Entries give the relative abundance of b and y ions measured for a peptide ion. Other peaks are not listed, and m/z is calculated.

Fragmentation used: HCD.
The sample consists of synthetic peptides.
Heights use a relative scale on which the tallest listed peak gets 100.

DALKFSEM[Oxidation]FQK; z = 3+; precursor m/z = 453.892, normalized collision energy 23
147.113 ... 9 y1
187.071 ... 27 b2
275.171 ... 2 y2
285.141 ... 3 y4++
300.155 ... 2 b3
422.240 ... 9 y3
466.713 ... 2 y7++
469.718 ... 2 b8++
530.760 ... 33 y8++
569.275 ... 11 y4
575.319 ... 2 b5
587.302 ... 100 y9++
622.821 ... 8 y10++
662.351 ... 2 b6
698.318 ... 2 y5
785.350 ... 4 y6
791.393 ... 2 b7
932.418 ... 10 y7
938.429 ... 1 b8

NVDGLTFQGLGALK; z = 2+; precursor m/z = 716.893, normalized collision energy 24
147.113 ... 8 y1
214.119 ... 77 b2
260.197 ... 9 y2
329.146 ... 18 b3
331.234 ... 5 y3
386.167 ... 22 b4
388.255 ... 20 y4
467.771 ... 2 y9++
499.251 ... 22 b5
501.340 ... 4 y5
558.361 ... 27 y6
600.299 ... 13 b6
610.338 ... 6 y12++
659.872 ... 5 y13++
686.420 ... 19 y7
747.367 ... 2 b7
833.488 ... 41 y8
875.426 ... 3 b8
934.536 ... 83 y9
1045.531 ... 2 b10
1047.620 ... 10 y10
1104.641 ... 32 y11
1173.590 ... 2 b12
1219.668 ... 100 y12
1286.674 ... 2 b13

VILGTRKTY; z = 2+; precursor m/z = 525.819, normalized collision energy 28
182.081 ... 5 y1
213.160 ... 36 b2
283.129 ... 4 y2
326.244 ... 4 b3
363.201 ... 2 y6++
419.743 ... 44 y7++
435.282 ... 9 b8++
476.285 ... 21 y8++
567.325 ... 2 y4
640.414 ... 1 b6
668.373 ... 4 y5
725.394 ... 40 y6
768.509 ... 5 b7
838.478 ... 100 y7
951.562 ... 5 y8

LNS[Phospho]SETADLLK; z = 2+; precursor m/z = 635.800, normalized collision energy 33
147.113 ... 67 y1
228.134 ... 58 b2
260.197 ... 42 y2
373.281 ... 33 y3
395.133 ... 8 b3
395.221 ... 10 y7++
488.308 ... 30 y4
559.345 ... 36 y5
660.393 ... 100 y6
789.435 ... 49 y7
876.467 ... 50 y8
1043.466 ... 30 y9

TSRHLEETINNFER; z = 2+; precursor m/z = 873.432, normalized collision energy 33
175.119 ... 100 y1
304.162 ... 7 y2
345.188 ... 62 b3
427.212 ... 4 b7++
451.230 ... 9 y3
477.736 ... 9 b8++
482.247 ... 10 b4
534.278 ... 6 b9++
565.273 ... 10 y4
591.299 ... 7 b10++
595.331 ... 10 b5
648.321 ... 15 b11++
679.316 ... 13 y5
701.341 ... 24 y11++
721.855 ... 9 b12++
724.374 ... 32 b6
779.392 ... 12 y12++
786.376 ... 9 b13++
792.400 ... 12 y6
822.908 ... 7 y13++
853.416 ... 25 b7
893.448 ... 37 y7
954.464 ... 10 b8
1022.490 ... 37 y8
1067.548 ... 13 b9
1151.533 ... 37 y9
1181.591 ... 12 b10
1264.617 ... 31 y10
1295.634 ... 7 b11
1401.676 ... 51 y11
1571.745 ... 26 b13

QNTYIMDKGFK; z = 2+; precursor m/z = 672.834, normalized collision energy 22
243.109 ... 50 b2
479.298 ... 100 y4
725.365 ... 100 y6
838.449 ... 100 y7
1102.560 ... 100 y9

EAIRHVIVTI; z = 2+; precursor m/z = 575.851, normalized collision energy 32
132.102 ... 18 y1
201.087 ... 4 b2
233.150 ... 68 y2
304.169 ... 12 b5++
332.218 ... 5 y3
353.703 ... 100 b6++
410.245 ... 80 b7++
459.780 ... 30 b8++
470.272 ... 7 b4
510.303 ... 13 b9++
607.331 ... 56 b5
706.399 ... 81 b6
819.484 ... 79 b7
837.531 ... 3 y7
918.552 ... 48 b8
950.615 ... 3 y8
1019.600 ... 3 b9

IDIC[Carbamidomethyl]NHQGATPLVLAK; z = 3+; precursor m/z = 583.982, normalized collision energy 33
147.113 ... 36 y1
218.150 ... 35 y2
229.118 ... 67 b2
320.723 ... 14 y6++
331.234 ... 42 y3
430.302 ... 15 y4
543.386 ... 5 y5
567.835 ... 14 y11++
604.280 ... 10 b11++
624.857 ... 10 y12++
640.439 ... 50 y6
660.822 ... 3 b12++
704.872 ... 43 y13++
710.356 ... 5 b13++
741.487 ... 12 y7
761.414 ... 60 y14++
766.898 ... 4 b14++
812.524 ... 4 y8
818.927 ... 100 y15++
869.545 ... 31 y9
997.604 ... 17 y10
1134.663 ... 9 y11
1207.552 ... 8 b11
1419.705 ... 3 b13

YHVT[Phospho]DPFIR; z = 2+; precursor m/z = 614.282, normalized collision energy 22
175.119 ... 11 y1
301.130 ... 81 b2
400.198 ... 32 b3
532.324 ... 100 y4
532.750 ... 44 y8++
581.212 ... 13 b4
647.351 ... 26 y5
696.239 ... 76 b5
828.365 ... 16 y6
927.434 ... 42 y7
1053.444 ... 9 b8